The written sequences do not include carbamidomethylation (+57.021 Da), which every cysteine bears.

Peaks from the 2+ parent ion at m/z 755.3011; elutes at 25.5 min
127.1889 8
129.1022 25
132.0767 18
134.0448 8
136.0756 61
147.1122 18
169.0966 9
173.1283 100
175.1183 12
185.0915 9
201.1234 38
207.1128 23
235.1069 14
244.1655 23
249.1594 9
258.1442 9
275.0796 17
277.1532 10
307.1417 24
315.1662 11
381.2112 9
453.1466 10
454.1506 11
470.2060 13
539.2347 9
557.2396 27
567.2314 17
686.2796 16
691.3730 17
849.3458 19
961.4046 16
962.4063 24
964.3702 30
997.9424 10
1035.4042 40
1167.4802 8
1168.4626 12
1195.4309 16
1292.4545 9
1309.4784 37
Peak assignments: 147.1122 -> y1 +K, 307.1417 -> y2 +C, 470.2060 -> y3 +Y, 557.2396 -> y4 +S, 686.2796 -> y5 +E, 849.3458 -> y6 +Y, 964.3702 -> y7 +D, 1035.4042 -> y8 +A, 1195.4309 -> y9 +C, 1309.4784 -> y10 +N, 201.1234 -> b2 +TV, 315.1662 -> b3 +N, 129.1022 -> y1-H2O, 539.2347 -> y4-H2O, 1292.4545 -> y10-NH3, 173.1283 -> a2, 275.0796 -> int NC, 136.0756 -> immonium Y
Peptide: TVNCADYESYCK
Certainty: 0.99
Elemental formula: C62H92N16O24S2
Monoisotopic mass: 1508.5912 Da
Error: -2.3 ppm
Cleavages seen: 10 of 11
Precursor neutral mass: 1508.588 Da
Stretches of unproven order: T1-V2

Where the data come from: Digestion protease: trypsin. The data were collected using HCD fragmentation.